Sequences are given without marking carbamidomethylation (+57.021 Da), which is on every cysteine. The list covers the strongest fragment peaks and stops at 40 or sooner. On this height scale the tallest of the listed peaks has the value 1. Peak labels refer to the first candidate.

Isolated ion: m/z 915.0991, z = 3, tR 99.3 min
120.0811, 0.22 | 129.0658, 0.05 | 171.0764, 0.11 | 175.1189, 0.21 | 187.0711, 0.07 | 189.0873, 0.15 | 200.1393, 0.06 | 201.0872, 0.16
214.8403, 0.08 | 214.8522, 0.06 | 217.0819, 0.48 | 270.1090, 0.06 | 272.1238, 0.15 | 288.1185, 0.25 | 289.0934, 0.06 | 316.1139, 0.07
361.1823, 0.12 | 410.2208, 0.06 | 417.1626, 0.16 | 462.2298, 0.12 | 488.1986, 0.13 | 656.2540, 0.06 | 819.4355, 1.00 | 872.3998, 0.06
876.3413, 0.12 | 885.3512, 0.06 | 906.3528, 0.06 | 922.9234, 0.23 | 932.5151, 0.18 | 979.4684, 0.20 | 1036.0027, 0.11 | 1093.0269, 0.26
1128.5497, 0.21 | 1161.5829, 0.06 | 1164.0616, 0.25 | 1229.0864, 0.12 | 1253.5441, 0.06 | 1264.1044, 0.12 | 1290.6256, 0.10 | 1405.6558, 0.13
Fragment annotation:
ion	m/z
y1 +R	175.1189
y3 +GE	361.1823
y4 +T	462.2298
y7 +PFL	819.4355
y7 2+	410.2208
y8 +I	932.5151
y10 +ND	1161.5829
y11 +E	1290.6256
y12 +D	1405.6558
y15 2+ +SNH	872.3998
y16 2+ +T	922.9234
y17 2+ +I	979.4684
y18 2+ +L	1036.0027
y19 2+ +N	1093.0269
y20 2+ +A	1128.5497
y21 2+ +A	1164.0616
y23 2+ +AE	1264.1044
b2 +TD	217.0819
b3 +A	288.1185
b4 +E	417.1626
b5 +A	488.1986
b3-H2O	270.1090
b7-NH3	656.2540
a2	189.0873
internal-DA	187.0711
internal-AE	201.0872
internal-AEA	272.1238
internal-DAE	316.1139
imm F	120.0811
Best hit: TDAEAANLITSNHDENDIPFLTGER
P(correct): 99%
Close rivals: none
PTMs: none | Elemental formula: C115H179N33O45 | Calculated mass: 2742.2733 Da | Precursor mass error: +0.8 ppm | Matched intensity: 86% | Backbone bonds with an ion: 17 of 24 | Measured neutral mass: 2742.275 Da

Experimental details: Cleaved with trypsin. Analysis was carried out on Q Exactive HF.